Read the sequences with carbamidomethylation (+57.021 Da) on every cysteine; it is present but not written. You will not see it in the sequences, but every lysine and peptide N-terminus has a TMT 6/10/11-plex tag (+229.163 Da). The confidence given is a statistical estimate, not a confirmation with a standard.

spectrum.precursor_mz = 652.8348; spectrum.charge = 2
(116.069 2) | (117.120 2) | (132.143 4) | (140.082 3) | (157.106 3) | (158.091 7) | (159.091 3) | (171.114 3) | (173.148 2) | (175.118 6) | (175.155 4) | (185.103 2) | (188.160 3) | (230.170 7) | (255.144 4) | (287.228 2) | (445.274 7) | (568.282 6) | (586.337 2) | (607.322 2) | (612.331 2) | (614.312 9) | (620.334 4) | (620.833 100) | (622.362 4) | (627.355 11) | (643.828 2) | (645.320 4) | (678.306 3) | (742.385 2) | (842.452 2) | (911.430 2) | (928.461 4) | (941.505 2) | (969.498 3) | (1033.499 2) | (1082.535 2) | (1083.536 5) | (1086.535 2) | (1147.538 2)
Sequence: M[Oxidation]WDLGGQPR
Chance of being right: 0.99
Mods: oxidation on M1; Monoisotopic mass: 1303.6546 Da; Error: +0.3 ppm; Matched intensity: 69%; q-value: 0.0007; Residues whose order the peaks leave open: L4-Q7
Labelled peaks: 157.106 y1-H2O; 158.091 y1-NH3; 159.091 W immonium; 175.118 y1; 230.170 tag ion; 255.144 y2-NH3; 614.312 b3-CH4SO; 620.833 precursor-CH4SO++; 627.355 y6; 643.828 precursor-H2O++; 678.306 b3; 742.385 y7; 911.430 y8-NH3; 928.461 y8; 969.498 b7-CH4SO; 1033.499 b7

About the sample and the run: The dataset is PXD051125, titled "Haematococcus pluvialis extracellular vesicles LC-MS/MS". Sample details: organism: Haematococcus pluvialis; material: extracellular vesicles from culture medium; treatment: high light (350 µmol/m2/s) and sodium acetate (45 mM) stress; extract: exosome protein extraction kit, tryptic peptides; method: TMT labelling, HPLC fractionation, LC-MS/MS. Cleavage enzyme: trypsin.